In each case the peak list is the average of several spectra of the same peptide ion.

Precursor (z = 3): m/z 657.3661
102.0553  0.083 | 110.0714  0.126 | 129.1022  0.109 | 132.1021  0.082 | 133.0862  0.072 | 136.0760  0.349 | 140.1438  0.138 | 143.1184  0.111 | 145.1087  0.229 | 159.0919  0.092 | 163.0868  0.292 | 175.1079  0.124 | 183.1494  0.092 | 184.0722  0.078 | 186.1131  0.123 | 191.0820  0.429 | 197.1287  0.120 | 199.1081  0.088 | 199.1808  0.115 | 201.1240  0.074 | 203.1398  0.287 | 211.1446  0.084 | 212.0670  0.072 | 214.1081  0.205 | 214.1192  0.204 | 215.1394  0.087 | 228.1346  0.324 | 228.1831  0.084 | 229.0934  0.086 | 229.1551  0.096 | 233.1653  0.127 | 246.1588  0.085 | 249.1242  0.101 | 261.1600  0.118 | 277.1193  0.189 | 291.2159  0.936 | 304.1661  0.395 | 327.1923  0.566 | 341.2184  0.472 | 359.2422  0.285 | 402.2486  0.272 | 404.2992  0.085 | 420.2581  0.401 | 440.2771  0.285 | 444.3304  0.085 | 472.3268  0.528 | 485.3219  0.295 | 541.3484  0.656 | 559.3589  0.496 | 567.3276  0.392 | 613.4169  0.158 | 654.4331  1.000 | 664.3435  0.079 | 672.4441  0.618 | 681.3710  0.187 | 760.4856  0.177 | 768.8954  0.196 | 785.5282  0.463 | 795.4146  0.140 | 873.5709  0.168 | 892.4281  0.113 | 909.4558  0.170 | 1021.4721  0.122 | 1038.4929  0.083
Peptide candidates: {"[iTRAQ4plex]-TILSLLFENNNFEK[iTRAQ4plex]": "99%"}
Mods: an iTRAQ 4-plex tag on the N-terminus and an iTRAQ 4-plex tag on K14 | Explained intensity: 54% | Bonds covered: 13 of 13
Peak identities:
m/z 102.0553: immonium E
m/z 145.1087: whole tag
m/z 201.1240: internal LS
m/z 229.0934: internal NN
m/z 233.1653: internal LF-CO
m/z 246.1588: b1
m/z 249.1242: internal FE-CO
m/z 261.1600: internal LF
m/z 277.1193: internal FE
m/z 291.2159: y1
m/z 359.2422: b2
m/z 402.2486: y2-H2O
m/z 420.2581: y2
m/z 444.3304: a3
m/z 472.3268: b3
m/z 541.3484: b4-H2O
m/z 559.3589: b4
m/z 567.3276: y3
m/z 654.4331: b5-H2O
m/z 664.3435: y4-NH3
m/z 672.4441: b5
m/z 681.3710: y4
m/z 785.5282: b6
m/z 795.4146: y5
m/z 892.4281: y6-NH3
m/z 909.4558: y6
m/z 1021.4721: y7-NH3
m/z 1038.4929: y7

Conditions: Source species: Plasmodium falciparum. Spectra were acquired by HCD fragmentation.